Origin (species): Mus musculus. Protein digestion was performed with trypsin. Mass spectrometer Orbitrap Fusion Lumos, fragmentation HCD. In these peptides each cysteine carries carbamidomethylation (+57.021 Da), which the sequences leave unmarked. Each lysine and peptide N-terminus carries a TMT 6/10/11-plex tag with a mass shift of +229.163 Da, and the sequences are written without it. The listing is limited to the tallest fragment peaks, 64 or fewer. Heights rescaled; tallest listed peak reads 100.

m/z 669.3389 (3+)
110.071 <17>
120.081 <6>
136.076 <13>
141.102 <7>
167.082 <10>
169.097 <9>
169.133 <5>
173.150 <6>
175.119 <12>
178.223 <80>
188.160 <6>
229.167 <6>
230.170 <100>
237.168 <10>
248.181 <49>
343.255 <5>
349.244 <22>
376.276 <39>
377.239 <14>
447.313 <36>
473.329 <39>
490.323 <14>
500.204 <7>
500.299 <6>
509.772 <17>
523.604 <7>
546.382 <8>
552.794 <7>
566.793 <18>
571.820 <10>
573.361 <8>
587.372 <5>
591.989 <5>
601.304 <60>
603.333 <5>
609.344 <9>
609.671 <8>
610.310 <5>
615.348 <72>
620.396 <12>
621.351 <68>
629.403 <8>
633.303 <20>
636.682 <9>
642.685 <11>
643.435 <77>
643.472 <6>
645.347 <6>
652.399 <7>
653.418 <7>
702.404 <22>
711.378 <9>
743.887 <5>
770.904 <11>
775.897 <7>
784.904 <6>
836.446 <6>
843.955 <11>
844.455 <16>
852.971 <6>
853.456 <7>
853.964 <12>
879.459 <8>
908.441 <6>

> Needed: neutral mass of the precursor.
2004.995 Da; that is (m/z − 1.00728) times 3.

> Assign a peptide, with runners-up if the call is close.
FLM[Oxidation]ECRNS[Phospho]PVAK
Posterior probability: 99%

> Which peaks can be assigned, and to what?
imm(F) = 120.081; whole tag = 230.170; a1 = 349.244; y1 = 376.276; b1 = 377.239; y2 = 447.313; b2 = 490.323; y3 = 546.382; y8-H3PO4²⁺ = 571.820; b3-CH4SO = 573.361; b8-H3PO4²⁺ = 633.303; prec-H3PO4³⁺ = 636.682; y4 = 643.435; b4-CH4SO = 702.404

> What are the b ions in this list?
b1 and b2.